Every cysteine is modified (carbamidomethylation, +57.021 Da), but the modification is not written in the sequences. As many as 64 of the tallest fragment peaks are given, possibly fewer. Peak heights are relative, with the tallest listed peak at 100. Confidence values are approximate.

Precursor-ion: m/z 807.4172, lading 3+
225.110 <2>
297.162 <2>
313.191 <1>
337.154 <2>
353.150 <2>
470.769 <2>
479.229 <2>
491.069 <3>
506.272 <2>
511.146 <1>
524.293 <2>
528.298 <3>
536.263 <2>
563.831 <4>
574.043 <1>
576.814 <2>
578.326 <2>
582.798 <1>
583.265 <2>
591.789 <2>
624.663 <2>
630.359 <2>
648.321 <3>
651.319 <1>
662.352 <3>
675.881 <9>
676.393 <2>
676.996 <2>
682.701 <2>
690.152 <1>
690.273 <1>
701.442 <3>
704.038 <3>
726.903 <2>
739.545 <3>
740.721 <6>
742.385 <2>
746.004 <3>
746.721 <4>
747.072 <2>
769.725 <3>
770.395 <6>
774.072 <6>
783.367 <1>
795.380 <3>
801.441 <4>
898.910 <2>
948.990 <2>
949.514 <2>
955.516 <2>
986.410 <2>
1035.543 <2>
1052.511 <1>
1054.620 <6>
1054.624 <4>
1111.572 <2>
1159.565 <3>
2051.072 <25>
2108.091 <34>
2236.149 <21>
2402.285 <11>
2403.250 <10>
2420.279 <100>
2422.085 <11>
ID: LAQGPGGGETTTPAGAPQQPEVTKK, probability 60%
Ion assignments: 297.162 internal APQ, 313.191 b3, 470.769 y8-NH3^2, 524.293 b6, 675.881 y13^2, 1052.511 b12-H2O, 2051.072 y21, 2108.091 y22, 2236.149 y23, 2420.279 p

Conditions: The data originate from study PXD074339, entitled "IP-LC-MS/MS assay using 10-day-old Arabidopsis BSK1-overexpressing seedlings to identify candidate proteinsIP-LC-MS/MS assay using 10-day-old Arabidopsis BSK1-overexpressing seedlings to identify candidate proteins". This one is from Arabidopsis thaliana. Sample conditions: material: seedlings; time: 10 days; extract: anti-GFP immunoprecipitation. The protease here was trypsin. Measured on timsTOF Pro (CID).